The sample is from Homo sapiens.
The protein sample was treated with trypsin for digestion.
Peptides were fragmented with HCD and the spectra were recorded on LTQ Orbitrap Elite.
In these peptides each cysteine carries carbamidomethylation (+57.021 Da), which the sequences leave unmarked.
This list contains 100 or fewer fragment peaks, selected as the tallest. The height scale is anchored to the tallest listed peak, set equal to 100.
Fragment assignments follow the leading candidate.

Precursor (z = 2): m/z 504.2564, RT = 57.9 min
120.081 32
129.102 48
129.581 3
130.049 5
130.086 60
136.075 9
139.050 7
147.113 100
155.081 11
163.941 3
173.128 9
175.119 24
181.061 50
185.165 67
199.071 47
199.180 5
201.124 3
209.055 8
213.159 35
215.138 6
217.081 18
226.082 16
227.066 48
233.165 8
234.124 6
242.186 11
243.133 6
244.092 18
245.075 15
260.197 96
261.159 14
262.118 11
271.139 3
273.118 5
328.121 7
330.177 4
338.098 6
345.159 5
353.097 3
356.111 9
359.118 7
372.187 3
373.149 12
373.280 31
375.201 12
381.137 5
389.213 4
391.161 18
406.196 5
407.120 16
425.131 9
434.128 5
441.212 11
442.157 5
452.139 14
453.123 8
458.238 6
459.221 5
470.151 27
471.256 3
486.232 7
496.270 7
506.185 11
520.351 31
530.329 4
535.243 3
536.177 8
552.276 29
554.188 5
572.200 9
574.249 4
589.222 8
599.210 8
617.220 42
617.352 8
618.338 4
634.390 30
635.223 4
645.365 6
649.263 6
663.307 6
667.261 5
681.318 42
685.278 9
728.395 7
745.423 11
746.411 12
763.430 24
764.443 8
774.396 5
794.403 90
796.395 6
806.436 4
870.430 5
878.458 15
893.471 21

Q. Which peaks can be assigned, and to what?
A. y1 = 147.113 | y2 = 260.197 | y3 = 373.280 | y4 = 520.351 | y5 = 634.390 | y6 = 763.430 | y7 = 878.458 | b2 = 245.075 | b5 = 635.223 | y1-H2O = 129.102 | y1-NH3 = 130.086 | y2-H2O = 242.186 | y6-H2O = 745.423 | y6-NH3 = 746.411 | b2-H2O = 227.066 | b3-H2O = 356.111 | b4-H2O = 470.151 | b5-H2O = 617.220 | a2 = 217.081 | internal-DEN = 359.118 | internal-ENF-H2O = 373.149 | internal-NFI = 375.201 | internal-ENF = 391.161 | internal-DENF = 506.185 | F immonium = 120.081

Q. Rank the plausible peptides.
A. EDENFILK [0.99]

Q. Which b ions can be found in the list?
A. b2 and b5.

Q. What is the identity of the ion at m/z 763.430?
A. You are looking at y6 at m/z 763.430, which corresponds to the last 6 residues (ENFILK), charge 1+.